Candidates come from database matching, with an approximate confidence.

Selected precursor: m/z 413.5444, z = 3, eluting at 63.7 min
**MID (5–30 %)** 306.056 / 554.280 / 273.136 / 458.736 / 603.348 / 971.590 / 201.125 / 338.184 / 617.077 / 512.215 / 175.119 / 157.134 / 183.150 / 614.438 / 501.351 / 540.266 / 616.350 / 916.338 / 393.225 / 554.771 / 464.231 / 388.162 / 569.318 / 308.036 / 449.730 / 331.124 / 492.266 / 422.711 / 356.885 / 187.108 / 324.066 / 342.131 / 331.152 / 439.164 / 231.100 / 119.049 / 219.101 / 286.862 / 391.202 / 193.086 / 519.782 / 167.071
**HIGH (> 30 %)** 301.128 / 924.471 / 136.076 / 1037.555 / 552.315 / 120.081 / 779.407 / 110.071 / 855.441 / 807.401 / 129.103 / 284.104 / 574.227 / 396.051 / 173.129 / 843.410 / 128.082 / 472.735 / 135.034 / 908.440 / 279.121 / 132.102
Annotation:
132.102: y1 +L
552.315: y4 +RTY
301.128: b2 +YH
388.162: b3 +S
574.227: b5 +DA
843.410: b7 +IR
472.735: b8²⁺ +T
273.136: a2
110.071: imm. H
136.076: imm. Y
Matches:
- YHSDAIRTYL	confident
Mods: none
Explained intensity: 27%
Backbone bonds with an ion: 7 of 9
From protein: Plakophilin-1 (PKP1, Q13835)
Location: 544-553
Measured neutral mass: 1237.611 Da

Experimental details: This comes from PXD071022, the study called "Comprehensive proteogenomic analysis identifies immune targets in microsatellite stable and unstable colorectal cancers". Biological source: Homo sapiens. Conditions of this sample: material: primary tumor tissue (colon); clinical group: colorectal adenocarcinoma; extract: HLA class I peptides (W6/32 immunoprecipitation). Peptides analyzed as is, no protease digest. Recorded on Orbitrap Ascend.